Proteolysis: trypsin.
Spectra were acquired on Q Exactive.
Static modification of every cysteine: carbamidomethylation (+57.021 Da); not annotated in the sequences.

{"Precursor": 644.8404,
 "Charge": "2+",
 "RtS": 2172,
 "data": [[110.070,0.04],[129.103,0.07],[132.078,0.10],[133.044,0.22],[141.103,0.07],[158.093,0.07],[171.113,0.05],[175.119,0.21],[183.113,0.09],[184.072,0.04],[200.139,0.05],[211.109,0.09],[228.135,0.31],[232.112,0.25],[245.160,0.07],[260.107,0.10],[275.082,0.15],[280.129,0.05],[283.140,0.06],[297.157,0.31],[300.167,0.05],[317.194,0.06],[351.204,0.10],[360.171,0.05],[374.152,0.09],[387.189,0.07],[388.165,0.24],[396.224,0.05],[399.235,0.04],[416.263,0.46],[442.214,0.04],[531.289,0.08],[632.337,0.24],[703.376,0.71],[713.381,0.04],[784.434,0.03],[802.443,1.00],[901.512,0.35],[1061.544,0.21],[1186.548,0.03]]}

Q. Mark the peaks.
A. 175.12: y1, 317.19: y3, 416.26: y4, 531.29: y5, 632.34: y6, 703.38: y7, 802.44: y8, 901.51: y9, 1061.54: y10, 228.14: b2, 388.17: b3, 158.09: y1-NH3, 300.17: y3-NH3, 399.24: y4-NH3, 784.43: y8-H2O, 211.11: b2-NH3, 200.14: a2, 360.17: a3, 171.11: VA internal, 232.11: CV-CO internal, 260.11: CV internal, 275.08: NC internal, 374.15: NCV internal, 387.19: VATD internal, 133.04: imm C(cam)

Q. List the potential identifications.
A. INCVVATDVAAR
Estimated probability: 99%